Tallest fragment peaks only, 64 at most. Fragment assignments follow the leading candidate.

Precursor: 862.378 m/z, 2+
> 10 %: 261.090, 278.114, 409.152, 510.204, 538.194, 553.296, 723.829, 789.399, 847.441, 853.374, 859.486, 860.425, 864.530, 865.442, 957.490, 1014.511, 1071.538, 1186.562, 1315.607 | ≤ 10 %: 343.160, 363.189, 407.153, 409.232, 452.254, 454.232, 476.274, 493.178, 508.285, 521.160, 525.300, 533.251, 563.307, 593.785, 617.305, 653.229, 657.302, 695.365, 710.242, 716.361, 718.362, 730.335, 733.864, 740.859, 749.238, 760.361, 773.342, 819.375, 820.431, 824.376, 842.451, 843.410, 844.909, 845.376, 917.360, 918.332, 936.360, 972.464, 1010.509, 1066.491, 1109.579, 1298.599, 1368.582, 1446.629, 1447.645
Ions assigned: 363.189 -> y3 +TDK, 476.274 -> y4 +I, 563.307 -> y5 +S, 789.399 -> y7 +PE, 860.425 -> y8 +A, 957.490 -> y9 +P, 1014.511 -> y10 +G, 1071.538 -> y11 +G, 1186.562 -> y12 +N[Deamidated], 593.785 -> y12^2, 1315.607 -> y13 +E, 1446.629 -> y14 +M, 723.829 -> y14^2, 278.114 -> b2 +YN, 409.152 -> b3 +M, 538.194 -> b4 +E, 653.229 -> b5 +N[Deamidated], 710.242 -> b6 +G, 843.410 -> y8-17, 1298.599 -> y13-17, 261.090 -> b2-17, 521.160 -> b4-17, 917.360 -> b9-18, 918.332 -> b9-17, 510.204 -> a4, 853.374 -> prec-18^2, 1447.645 -> y14 13C
Leading candidate: YNMEN[Deamidated]GGPAPESITDK [99%]
Modified residues: deamidation on N5 | Formula: C72H110N18O29S | Explained intensity: 51% | Cleavages seen: 11 of 15 | Neutral mass: 1722.741 Da

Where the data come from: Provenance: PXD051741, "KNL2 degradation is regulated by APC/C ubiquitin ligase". Organism of origin: Arabidopsis thaliana. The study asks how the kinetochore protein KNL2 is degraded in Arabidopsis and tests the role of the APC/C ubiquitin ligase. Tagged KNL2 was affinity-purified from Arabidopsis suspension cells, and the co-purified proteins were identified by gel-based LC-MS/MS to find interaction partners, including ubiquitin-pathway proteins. Recorded for this sample: extract: IgG bead affinity purification, in-gel tryptic digest. The peptides result from digestion with trypsin. Spectra from maXis.